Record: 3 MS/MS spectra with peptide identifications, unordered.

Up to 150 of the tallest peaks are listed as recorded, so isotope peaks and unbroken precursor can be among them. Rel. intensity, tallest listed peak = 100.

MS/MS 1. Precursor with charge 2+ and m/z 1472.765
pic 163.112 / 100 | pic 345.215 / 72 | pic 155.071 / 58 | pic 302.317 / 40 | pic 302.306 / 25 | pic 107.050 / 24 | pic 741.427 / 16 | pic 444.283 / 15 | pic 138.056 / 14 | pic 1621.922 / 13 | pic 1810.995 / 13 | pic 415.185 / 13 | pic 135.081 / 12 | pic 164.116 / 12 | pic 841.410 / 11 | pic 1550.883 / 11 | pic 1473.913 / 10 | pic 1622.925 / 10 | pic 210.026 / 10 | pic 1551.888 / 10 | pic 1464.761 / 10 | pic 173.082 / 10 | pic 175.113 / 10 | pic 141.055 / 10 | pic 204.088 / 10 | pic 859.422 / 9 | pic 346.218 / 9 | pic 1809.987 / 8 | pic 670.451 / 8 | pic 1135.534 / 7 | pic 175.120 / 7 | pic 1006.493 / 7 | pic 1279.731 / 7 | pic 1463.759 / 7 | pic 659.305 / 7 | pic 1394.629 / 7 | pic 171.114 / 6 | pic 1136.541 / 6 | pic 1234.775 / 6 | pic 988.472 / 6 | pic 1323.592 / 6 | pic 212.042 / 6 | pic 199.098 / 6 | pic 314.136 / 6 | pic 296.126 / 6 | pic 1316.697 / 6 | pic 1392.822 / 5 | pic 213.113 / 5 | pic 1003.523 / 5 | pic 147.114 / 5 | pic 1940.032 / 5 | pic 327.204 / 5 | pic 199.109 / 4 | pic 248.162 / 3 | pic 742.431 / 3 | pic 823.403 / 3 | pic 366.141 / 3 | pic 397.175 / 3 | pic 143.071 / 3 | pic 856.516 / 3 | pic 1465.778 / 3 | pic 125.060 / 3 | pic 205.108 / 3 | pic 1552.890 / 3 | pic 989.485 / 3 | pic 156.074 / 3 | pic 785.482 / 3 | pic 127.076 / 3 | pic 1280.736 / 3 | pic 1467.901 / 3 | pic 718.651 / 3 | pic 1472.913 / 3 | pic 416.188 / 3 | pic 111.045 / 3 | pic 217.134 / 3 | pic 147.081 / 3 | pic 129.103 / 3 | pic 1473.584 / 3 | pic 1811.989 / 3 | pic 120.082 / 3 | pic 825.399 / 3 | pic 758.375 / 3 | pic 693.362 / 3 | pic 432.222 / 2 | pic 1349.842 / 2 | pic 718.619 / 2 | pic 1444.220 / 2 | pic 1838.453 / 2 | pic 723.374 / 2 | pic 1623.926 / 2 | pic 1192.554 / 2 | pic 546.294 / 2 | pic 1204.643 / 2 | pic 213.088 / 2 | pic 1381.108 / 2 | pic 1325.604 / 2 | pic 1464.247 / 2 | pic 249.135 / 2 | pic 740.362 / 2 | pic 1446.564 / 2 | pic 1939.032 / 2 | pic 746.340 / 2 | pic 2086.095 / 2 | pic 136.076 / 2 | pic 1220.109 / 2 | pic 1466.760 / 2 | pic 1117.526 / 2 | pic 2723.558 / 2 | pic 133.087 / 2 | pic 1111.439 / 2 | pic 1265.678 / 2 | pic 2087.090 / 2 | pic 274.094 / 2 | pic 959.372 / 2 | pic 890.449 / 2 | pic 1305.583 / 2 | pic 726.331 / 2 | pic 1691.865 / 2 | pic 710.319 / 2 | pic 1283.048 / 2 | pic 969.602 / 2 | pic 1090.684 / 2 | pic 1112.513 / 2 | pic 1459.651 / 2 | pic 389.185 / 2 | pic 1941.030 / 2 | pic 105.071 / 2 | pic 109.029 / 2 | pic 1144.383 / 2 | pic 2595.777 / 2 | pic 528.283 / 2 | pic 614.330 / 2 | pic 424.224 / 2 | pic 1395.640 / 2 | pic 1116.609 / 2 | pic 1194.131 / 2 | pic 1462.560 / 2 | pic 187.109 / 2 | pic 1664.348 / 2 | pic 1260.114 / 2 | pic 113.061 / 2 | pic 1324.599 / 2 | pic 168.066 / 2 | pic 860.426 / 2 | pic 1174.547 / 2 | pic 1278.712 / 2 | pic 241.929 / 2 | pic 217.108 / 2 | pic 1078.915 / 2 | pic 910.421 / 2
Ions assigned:
- y1+ +K, 147.114
- y2+ +T, 248.162
- y3+ +P, 345.215
- y4+ +V, 444.283
- y6+ +LL, 670.451
- y7+ +D, 785.482
- y8+ +A, 856.516
- y9+ +L, 969.602
- y11+ +YF, 1279.731
- y12+ +I, 1392.822
- y14+ +GT, 1550.883
- y15+ +A, 1621.922
- y17+ +GM, 1809.987
- y18+ +E, 1939.032
- y19+ +F, 2086.095
- y23++, 1265.678
- b2+ +TP, 199.109
- b3+ +D, 314.136
- b4+ +T, 415.185
- b6+ +PF, 659.305
- b7+ +S, 746.340
- b8+ +L, 859.422
- b9+ +F, 1006.493
- b10+ +E, 1135.534
- b11+ +G, 1192.554
- b12+ +M, 1323.592
- b13+ +A, 1394.629
- y1-H2O+, 129.103
- y3-H2O+, 327.204
- b3-H2O+, 296.126
- b4-H2O+, 397.175
- b8-H2O+, 841.410
- b9-H2O+, 988.472
- b10-H2O+, 1117.526
- b11-H2O+, 1174.547
- b12-H2O+, 1305.583
- a2+, 171.114
- parent-H2O++, 1463.759
- internal IYF, 424.224
- imm(F), 120.082
- imm(Y), 136.076
- y3+ M+1, 346.218
- b4+ M+1, 416.188
- b8+ M+1, 860.426
- b10+ M+1, 1136.541
- y11+ M+1, 1280.736
- b12+ M+1, 1324.599
- b12+ M+2, 1325.604
- b13+ M+1, 1395.640
- y14+ M+1, 1551.888
- y14+ M+2, 1552.890
- y15+ M+1, 1622.925
- y15+ M+2, 1623.926
- y17+ M+1, 1810.995
- y17+ M+2, 1811.989
- y18+ M+1, 1940.032
- y18+ M+2, 1941.030
- y19+ M+1, 2087.090
Best match: TPDTPFSLFEGMAGTIYFLADLLVPTK
Assignment confidence: 98%
Alternative assignments: nothing close
Theoretical neutral mass: 2943.4980 Da
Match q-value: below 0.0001
Residues whose order the peaks leave open: T1-P2, P5-F6, G14-T15, Y17-F18

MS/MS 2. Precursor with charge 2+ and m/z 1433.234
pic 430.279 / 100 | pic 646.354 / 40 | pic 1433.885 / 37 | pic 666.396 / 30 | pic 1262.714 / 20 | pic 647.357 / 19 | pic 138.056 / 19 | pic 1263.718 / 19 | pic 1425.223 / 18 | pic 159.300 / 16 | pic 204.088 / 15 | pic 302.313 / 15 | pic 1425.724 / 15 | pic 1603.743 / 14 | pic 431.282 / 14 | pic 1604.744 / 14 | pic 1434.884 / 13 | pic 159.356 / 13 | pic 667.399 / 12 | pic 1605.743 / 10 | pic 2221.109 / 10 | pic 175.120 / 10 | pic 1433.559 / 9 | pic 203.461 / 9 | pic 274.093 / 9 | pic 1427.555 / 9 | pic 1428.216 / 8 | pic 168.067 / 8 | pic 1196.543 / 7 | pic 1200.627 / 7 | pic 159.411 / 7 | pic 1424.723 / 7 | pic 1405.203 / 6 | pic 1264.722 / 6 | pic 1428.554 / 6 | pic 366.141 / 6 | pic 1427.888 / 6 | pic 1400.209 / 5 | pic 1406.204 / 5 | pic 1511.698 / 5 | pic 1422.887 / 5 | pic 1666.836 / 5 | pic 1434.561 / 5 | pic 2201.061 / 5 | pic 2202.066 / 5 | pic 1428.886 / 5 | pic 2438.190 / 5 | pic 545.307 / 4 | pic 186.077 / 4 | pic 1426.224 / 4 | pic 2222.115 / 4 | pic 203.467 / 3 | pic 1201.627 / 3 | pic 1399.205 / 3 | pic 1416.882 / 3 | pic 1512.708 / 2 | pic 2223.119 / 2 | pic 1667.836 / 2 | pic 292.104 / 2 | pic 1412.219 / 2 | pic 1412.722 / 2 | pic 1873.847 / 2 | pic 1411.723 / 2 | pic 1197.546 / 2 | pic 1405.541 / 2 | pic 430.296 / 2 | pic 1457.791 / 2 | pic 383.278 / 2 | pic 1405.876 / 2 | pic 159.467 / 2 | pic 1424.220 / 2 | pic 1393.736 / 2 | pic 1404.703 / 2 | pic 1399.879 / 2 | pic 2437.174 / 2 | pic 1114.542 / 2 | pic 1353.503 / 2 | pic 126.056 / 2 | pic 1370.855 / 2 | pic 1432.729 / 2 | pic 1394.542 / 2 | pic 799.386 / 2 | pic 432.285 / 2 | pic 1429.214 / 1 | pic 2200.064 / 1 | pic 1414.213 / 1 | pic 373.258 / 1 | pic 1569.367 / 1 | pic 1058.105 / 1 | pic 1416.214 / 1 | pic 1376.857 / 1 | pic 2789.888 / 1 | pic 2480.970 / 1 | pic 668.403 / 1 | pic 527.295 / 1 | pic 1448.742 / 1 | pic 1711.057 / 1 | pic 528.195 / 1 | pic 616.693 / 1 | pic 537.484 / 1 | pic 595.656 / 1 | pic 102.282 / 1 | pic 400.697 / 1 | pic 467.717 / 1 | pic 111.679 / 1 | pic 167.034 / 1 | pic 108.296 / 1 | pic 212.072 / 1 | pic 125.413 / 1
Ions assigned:
- y1+ +R, 175.120
- y3+ +VV, 373.258
- y4+ +G, 430.279
- y5+ +D, 545.307
- y6+ +T, 646.354
- y12+, 1200.627
- y15+ +NC(+57.02)E, 1603.743
- y21+, 2200.064
- b3+ +LIR, 383.278
- b6+ +PAD, 666.396
- b12+, 1262.714
- y5-H2O+, 527.295
- parent-H2O++, 1424.220
- parent-NH3++, 1424.723
- y4+ M+1, 431.282
- y4+ M+2, 432.285
- y6+ M+1, 647.357
- b6+ M+1, 667.399
- b6+ M+2, 668.403
- y12+ M+1, 1201.627
- b12+ M+1, 1263.718
- b12+ M+2, 1264.722
- parent-NH3++ M+1, 1425.223
- parent-NH3++ M+2, 1425.724
- parent-NH3++ M+3, 1426.224
- y15+ M+1, 1604.744
- y15+ M+2, 1605.743
Best match: LIRPADLTLGPDNC(+57.02)EPLASADTDGVVR
Assignment confidence: 90%
Alternative assignments: nothing close
Theoretical neutral mass: 2864.4338 Da
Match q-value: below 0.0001
Residues whose order the peaks leave open: L1-R3, P4-D6, L7-D12, N13-E15, P16-D21

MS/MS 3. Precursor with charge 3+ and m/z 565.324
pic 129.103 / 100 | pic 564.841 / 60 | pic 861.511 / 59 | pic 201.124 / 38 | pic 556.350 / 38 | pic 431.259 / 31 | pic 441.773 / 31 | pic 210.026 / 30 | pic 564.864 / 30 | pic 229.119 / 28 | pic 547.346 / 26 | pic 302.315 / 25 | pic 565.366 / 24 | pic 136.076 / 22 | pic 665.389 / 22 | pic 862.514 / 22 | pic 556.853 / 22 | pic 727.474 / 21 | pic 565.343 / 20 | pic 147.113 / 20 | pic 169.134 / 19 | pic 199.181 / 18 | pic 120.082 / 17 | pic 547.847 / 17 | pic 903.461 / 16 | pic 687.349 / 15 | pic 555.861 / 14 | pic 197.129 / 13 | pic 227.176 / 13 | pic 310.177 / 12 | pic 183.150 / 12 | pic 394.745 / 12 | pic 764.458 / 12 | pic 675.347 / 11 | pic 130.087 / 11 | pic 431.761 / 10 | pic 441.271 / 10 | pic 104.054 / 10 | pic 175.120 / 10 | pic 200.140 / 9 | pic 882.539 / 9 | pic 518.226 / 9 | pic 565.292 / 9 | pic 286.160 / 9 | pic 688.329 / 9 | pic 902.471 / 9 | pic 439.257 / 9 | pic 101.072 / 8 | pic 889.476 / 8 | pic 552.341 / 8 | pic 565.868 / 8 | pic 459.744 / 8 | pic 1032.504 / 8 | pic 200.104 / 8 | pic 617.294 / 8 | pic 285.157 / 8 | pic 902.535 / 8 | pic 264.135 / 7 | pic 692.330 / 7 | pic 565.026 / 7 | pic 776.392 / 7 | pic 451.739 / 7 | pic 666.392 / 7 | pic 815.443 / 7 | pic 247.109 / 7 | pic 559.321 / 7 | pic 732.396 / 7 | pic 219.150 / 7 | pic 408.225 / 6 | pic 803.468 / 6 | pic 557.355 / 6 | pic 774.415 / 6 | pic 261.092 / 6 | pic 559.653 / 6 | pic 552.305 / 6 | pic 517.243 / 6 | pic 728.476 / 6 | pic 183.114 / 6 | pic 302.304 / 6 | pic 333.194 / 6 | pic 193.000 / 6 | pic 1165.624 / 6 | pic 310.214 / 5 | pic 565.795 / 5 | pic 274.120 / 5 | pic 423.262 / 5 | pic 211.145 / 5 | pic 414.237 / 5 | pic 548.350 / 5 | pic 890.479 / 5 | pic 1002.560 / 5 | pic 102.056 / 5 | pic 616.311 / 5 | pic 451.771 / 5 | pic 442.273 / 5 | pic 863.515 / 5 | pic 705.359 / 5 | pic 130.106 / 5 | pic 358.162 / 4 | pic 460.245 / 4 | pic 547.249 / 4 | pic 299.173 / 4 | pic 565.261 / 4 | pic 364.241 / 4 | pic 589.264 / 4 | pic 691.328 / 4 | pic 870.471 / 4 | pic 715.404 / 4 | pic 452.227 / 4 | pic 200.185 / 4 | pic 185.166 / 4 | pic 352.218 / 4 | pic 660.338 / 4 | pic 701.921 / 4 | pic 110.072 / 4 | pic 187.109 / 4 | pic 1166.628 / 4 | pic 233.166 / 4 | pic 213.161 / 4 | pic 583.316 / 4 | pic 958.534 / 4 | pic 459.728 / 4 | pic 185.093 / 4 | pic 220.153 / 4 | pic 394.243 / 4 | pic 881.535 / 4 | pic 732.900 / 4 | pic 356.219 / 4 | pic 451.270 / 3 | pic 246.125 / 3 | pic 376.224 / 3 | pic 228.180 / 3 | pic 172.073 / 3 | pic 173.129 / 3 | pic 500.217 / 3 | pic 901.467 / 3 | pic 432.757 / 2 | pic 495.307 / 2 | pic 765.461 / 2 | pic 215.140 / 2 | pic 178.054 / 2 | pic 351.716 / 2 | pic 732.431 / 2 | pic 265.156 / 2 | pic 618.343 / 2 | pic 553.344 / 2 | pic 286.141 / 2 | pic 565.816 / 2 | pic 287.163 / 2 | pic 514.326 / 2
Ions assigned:
- y1+ +K, 147.113
- y2+ +Y, 310.177
- y3+ +L, 423.262
- y4+ +E, 552.305
- y5+ +I, 665.389
- y6+ +V, 764.458
- y7+ +P, 861.511
- y7++, 431.259
- y8++ +K, 495.307
- y12++, 701.921
- b6+, 705.359
- y1-H2O+, 129.103
- y1-NH3+, 130.087
- b2-H2O+, 274.120
- b4-H2O+, 517.243
- b4-NH3+, 518.226
- b5-H2O+, 616.311
- b5-NH3+, 617.294
- b6-H2O+, 687.349
- b6-NH3+, 688.329
- b7-H2O+, 815.443
- b7-H2O++, 408.225
- a1+, 101.072
- a2+, 264.135
- parent-H2O+++, 559.321
- internal DVA, 286.141
- internal PVI, 310.214
- internal IEL, 356.219
- internal KDVA, 414.237
- internal PVIE, 439.257
- internal PVIEL, 552.341
- internal PVIELY, 715.404
- imm(E), 102.056
- imm(Y), 136.076
- y1-H2O+ M+1, 130.106
- y7++ M+1, 431.761
- internal PVIEL M+1, 553.344
- parent-H2O+++ M+1, 559.653
- y5+ M+1, 666.392
- y6+ M+1, 765.461
- y7+ M+1, 862.514
- y7+ M+2, 863.515
Best match: QYKDVAKPVIELYK
Assignment confidence: 99%
Alternative assignments: nothing close
Theoretical neutral mass: 1692.9451 Da
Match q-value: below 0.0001
Residues whose order the peaks leave open: Q1-Y2, K3-A6

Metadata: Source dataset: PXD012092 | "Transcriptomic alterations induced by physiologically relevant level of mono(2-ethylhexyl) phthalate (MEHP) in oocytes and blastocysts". The material is from Bos taurus. Sample details: material: in vitro matured oocytes (pool of 200). Proteins were subjected to digestion with trypsin. Spectra were acquired on Q Exactive.